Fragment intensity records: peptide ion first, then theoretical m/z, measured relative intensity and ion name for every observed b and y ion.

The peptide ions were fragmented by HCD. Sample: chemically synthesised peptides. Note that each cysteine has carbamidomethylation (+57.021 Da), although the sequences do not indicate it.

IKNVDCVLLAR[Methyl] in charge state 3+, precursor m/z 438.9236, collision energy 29
187.13/10 y3 2+
189.13/210 y1
242.19/50 b2
243.67/40 y4 2+
260.17/270 y2
285.67/30 b5 2+
356.23/50 b3
365.68/60 b6 2+
373.26/779 y3
455.30/50 b4
486.34/999 y4
570.32/110 b5
585.41/140 y5
601.34/90 y10 2+
730.36/250 b6
745.44/30 y6
829.42/150 b7
860.47/30 y7
942.51/20 b8

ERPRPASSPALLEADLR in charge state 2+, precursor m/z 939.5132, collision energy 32
175.12/170 y1
286.15/50 b2
288.20/999 y2
474.27/90 y4
539.30/50 b4
795.92/160 b15 2+
796.94/150 y15 2+
852.46/60 b16 2+
874.99/290 y16 2+
997.57/30 y9
1339.72/100 y13
1404.76/70 b13
1590.82/250 b15
1592.88/30 y15

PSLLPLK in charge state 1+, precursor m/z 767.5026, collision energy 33
147.11/120 y1
185.09/70 b2
260.20/80 y2
298.18/450 b3
357.25/999 y3
411.26/150 b4
470.33/110 y4
508.31/80 b5
583.42/30 y5
621.40/40 b6
670.45/20 y6

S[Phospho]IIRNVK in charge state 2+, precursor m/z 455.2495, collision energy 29
147.11/819 y1
246.18/150 y2
281.09/50 b2
315.21/290 y5 2+
360.22/110 y3
371.75/569 y6 2+
516.33/380 y4
550.27/30 b4
629.41/999 y5
664.32/210 b5
742.49/90 y6
763.39/130 b6

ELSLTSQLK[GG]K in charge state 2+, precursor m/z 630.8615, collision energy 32
147.11/130 y1
243.13/200 b2
330.17/160 b3
389.25/350 y2
409.74/40 y6 2+
443.25/20 b4
466.28/30 y7 2+
502.33/210 y3
509.80/30 y8 2+
544.30/20 b5
566.34/20 y9 2+
630.39/130 y4
717.43/599 y5
818.47/999 y6
872.47/60 b8
931.56/240 y7
1018.59/709 y8

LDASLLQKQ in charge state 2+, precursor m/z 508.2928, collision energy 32
147.08/260 y1
229.12/999 b2
275.17/729 y2
300.16/190 b3
315.20/20 y5 2+
387.19/210 b4
403.23/290 y3
500.27/170 b5
516.31/430 y4
613.36/30 b6
629.40/230 y5
716.43/350 y6
787.47/509 y7
902.49/509 y8